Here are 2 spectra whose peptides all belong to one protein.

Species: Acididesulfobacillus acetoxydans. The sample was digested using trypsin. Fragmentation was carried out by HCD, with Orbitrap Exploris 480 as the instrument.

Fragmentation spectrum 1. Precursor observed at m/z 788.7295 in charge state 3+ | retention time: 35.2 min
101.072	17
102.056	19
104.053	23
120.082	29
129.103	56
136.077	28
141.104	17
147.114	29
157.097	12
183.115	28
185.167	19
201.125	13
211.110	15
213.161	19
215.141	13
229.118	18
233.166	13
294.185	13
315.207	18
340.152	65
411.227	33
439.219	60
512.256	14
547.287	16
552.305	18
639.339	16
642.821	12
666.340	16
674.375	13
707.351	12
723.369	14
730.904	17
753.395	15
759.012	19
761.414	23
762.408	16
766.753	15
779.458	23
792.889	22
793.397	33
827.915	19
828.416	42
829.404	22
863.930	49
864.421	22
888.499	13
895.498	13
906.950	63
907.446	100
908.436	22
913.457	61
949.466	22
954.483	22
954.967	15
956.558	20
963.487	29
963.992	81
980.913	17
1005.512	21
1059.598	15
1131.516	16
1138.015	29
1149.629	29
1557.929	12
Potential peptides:
  (-17.03)-QVEVLSAAGLEHQHEGLASMFK | 99%
Fragment ions:
* 101.07 = imm. Q
* 102.06 = imm. E
* 104.05 = imm. M
* 120.08 = imm. F
* 129.10 = y1-H2O+
* 147.11 = y1+
* 183.12 = a2+
* 211.11 = b2+
* 294.19 = y2+
* 340.15 = b3+
* 411.23 = a4+
* 439.22 = b4+
* 512.26 = y4+
* 552.31 = b5+
* 639.34 = b6+
* 642.82 = y11++
* 707.35 = y12++
* 753.40 = y7+
* 827.92 = y15++
* 864.42 = y8-H2O+
* 906.95 = y17++
* 907.45 = y17++ M+1
* 954.48 = y18-H2O++
* 954.97 = y18-NH3++
* 963.49 = y18++

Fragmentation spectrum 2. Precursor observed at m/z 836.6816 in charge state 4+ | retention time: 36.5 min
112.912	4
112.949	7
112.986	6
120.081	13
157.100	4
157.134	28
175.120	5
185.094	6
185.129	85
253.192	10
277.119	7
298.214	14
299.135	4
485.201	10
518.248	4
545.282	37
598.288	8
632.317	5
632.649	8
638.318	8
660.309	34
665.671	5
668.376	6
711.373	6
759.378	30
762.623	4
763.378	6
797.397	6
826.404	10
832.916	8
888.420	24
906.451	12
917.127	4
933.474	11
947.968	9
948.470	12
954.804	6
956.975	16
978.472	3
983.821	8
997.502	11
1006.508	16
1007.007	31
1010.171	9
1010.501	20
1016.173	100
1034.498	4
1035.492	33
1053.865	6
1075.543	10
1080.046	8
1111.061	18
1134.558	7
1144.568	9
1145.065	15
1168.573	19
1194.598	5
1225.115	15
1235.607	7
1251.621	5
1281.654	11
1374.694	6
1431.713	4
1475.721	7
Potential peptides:
  IAIPSNGELLDAHFGRAQAFTVFEVDGNQAR | 99%
Fragment ions:
* 120.08 = imm. F
* 157.10 = internal PS-CO
* 157.13 = a2+
* 175.12 = y1+
* 185.09 = internal PS
* 185.13 = b2+
* 277.12 = internal FE
* 298.21 = b3+
* 299.14 = internal PSN
* 485.20 = internal PSNGE
* 518.25 = y9++
* 545.28 = y5+
* 598.29 = internal PSNGEL
* 660.31 = y6+
* 759.38 = y7+
* 888.42 = y8+
* 933.47 = y17++
* 954.80 = y26+++
* 983.82 = y27+++
* 1007.01 = y18++
* 1016.17 = y28+++
* 1035.49 = y9+
* 1053.87 = y29+++
* 1075.54 = y19++
* 1111.06 = y20++
* 1134.56 = y10+
* 1168.57 = y21++
* 1225.12 = y22++
* 1235.61 = y11+
* 1281.65 = y23++
* 1374.69 = y25++
* 1431.71 = y26++

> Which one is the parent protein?
Dinitrogenase iron-molybdenum cofactor (DEACI_1028, A0A8S0Y279).

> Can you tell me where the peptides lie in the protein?
IAIPSNGELLDAHFGRAQAFTVFEVDGNQAR (6-36), QVEVLSAAGLEHQHEGLASMFK (37-58).

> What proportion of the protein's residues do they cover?
Out of 118 residues, 53; that is 45%.